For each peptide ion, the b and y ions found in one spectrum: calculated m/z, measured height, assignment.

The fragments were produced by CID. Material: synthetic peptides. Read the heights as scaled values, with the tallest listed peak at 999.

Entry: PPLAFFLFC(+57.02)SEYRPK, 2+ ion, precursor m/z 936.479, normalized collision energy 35
[
308.197|111 b3
379.234|230 b4
400.267|63 y3
470.221|18 y7^2
526.302|196 b5
563.330|412 y4
600.298|36 y9^2
673.371|228 b6
692.373|109 y5
747.366|85 y11^2
779.405|197 y6
782.884|91 y12^2
786.455|337 b7
814.900|999 b13^2
839.427|112 y13^2
863.427|78 b14^2
887.953|756 y14^2
933.523|2 b8
939.435|25 y7
1086.504|786 y8
1093.554|75 b9
1180.586|46 b10
1199.588|569 y9
1309.629|209 b11
1346.656|556 y10
1472.692|55 b12
1493.725|299 y11
1564.762|190 y12
1628.793|120 b13
1677.846|71 y13
1725.846|5 b14
1774.899|37 y14
]

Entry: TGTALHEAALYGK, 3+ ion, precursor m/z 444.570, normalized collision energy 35
[
147.113|13 y1
159.076|158 b2
184.102|8 y3^2
204.134|60 y2
240.644|62 y4^2
260.124|63 b3
276.163|30 y5^2
291.156|27 b6^2
311.682|15 y6^2
331.161|27 b4
355.677|14 b7^2
367.198|287 y3
376.203|37 y7^2
391.196|18 b8^2
426.714|118 b9^2
444.732|47 y8^2
480.282|170 y4
483.256|12 b10^2
501.274|456 y9^2
536.793|671 y10^2
551.319|260 y5
581.304|11 b6
587.317|999 y11^2
593.299|21 b12^2
615.828|654 y12^2
622.356|199 y6
710.347|2 b7
751.398|153 y7
781.384|4 b8
852.421|9 b9
888.457|17 y8
965.505|4 b10
1001.541|3 y9
1072.579|2 y10
]

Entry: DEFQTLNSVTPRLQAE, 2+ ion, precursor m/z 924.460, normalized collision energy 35
[
347.156|10 y3
392.145|11 b3
457.259|6 y8^2
460.240|8 y4
520.204|13 b4
614.338|1 y11^2
616.341|23 y5
621.251|28 b5
713.394|999 y6
728.891|22 y13^2
734.336|60 b6
751.386|5 b13^2
802.426|56 y14^2
814.442|716 y7
815.415|275 b14^2
848.378|39 b7
850.934|116 b15^2
866.947|20 y15^2
913.510|53 y8
935.411|21 b8
1000.542|135 y9
1034.479|145 b9
1114.585|173 y10
1135.527|310 b10
1227.669|40 y11
1232.579|6 b11
1328.717|43 y12
1388.680|26 b12
1456.775|6 y13
1501.765|34 b13
1603.844|2 y14
1629.823|6 b14
1700.860|1 b15
1732.886|1 y15
]

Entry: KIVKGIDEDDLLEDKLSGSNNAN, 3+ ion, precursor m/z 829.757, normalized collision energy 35
[
235.178|1 b4^2
242.186|3 b2
318.141|14 y3
320.231|1 b6^2
341.255|28 b3
377.745|8 b7^2
432.184|27 y4
442.266|9 b8^2
452.728|3 y9^2
469.350|27 b4
499.779|21 b9^2
510.241|4 y10^2
519.216|32 y5
526.371|8 b5
557.293|74 b10^2
574.763|10 y11^2
576.237|171 y6
613.835|78 b11^2
631.305|20 y12^2
639.455|38 b6
663.269|161 y7
670.377|156 b12^2
687.847|12 y13^2
734.898|218 b13^2
745.360|21 y14^2
754.482|65 b7
792.412|108 b14^2
856.459|210 b15^2
867.395|28 y16^2
883.525|53 b8
904.448|163 y9
913.001|704 b16^2
924.908|7 y17^2
956.517|999 b17^2
981.450|12 y18^2
985.028|309 b18^2
998.552|37 b9
1009.961|20 y19^2
1019.475|132 y10
1028.544|300 b19^2
1074.009|9 y20^2
1085.566|238 b20^2
1113.579|82 b10
1123.543|18 y21^2
1142.587|280 b21^2
1148.518|102 y11
1178.106|483 b22^2
1180.085|72 y22^2
1226.663|45 b11
1261.602|26 y12
1339.747|25 b12
1374.686|12 y13
1468.789|9 b13
1489.713|6 y14
1583.816|9 b14
1604.740|1 y15
1711.911|1 b15
1733.782|1 y16
1824.995|1 b16
]

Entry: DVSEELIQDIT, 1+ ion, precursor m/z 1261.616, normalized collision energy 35
[
431.177|5 b4
476.235|4 y4
560.220|7 b5
589.319|14 y5
673.304|87 b6
702.403|7 y6
786.388|230 b7
831.446|11 y7
914.447|78 b8
960.488|4 y8
1029.474|345 b9
1047.520|11 y9
1142.558|999 b10
]

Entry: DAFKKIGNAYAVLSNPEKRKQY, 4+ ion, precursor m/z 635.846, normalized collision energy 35
[
182.081|3 y1
187.071|11 b2
197.448|1 b5^3
235.143|16 b6^3
241.482|2 y5^3
254.150|12 b7^3
284.496|4 y6^3
292.164|22 b8^3
310.140|11 y2
334.140|23 b3
352.211|6 b6^2
361.719|46 y5^2
370.198|4 b10^3
421.567|8 y10^3
426.240|50 y6^2
437.743|24 b8^2
438.235|43 y3
454.589|78 y11^3
462.235|23 b4
464.594|29 b13^3
473.261|117 b9^2
474.767|104 y7^2
478.268|12 y12^3
493.605|5 b14^3
531.788|108 y8^2
554.793|29 b10^2
556.302|10 y14^3
563.970|7 b16^3
575.304|186 y9^2
594.316|47 y15^3
594.336|47 y4
613.323|36 y16^3
639.846|21 b12^2
649.683|6 b18^3
651.018|8 y17^3
681.380|287 y11^2
696.388|29 b13^2
701.716|8 b19^3
703.414|29 b6
716.899|999 y12^2
722.431|85 y5
736.415|165 y19^3
739.904|20 b14^2
744.415|56 b20^3
760.435|39 b7
785.438|213 y20^3
796.925|47 b15^2
798.431|470 y13^2
809.117|14 y21^3
833.949|154 y14^2
845.452|4 b16^2
851.473|19 y6
874.478|21 b8
890.971|24 y15^2
909.973|27 b17^2
919.481|63 y16^2
945.515|31 b9
948.526|93 y7
974.020|3 b18^2
976.023|74 y17^2
1040.071|53 y18^2
1062.569|10 y8
1108.579|7 b10
1149.601|12 y9
1177.653|1 y20^2
1179.616|5 b11
1213.171|1 y21^2
1262.685|4 y10
1278.684|2 b12
1361.754|1 y11
1391.768|1 b13
1432.791|1 y12
1478.800|1 b14
1592.843|1 b15
]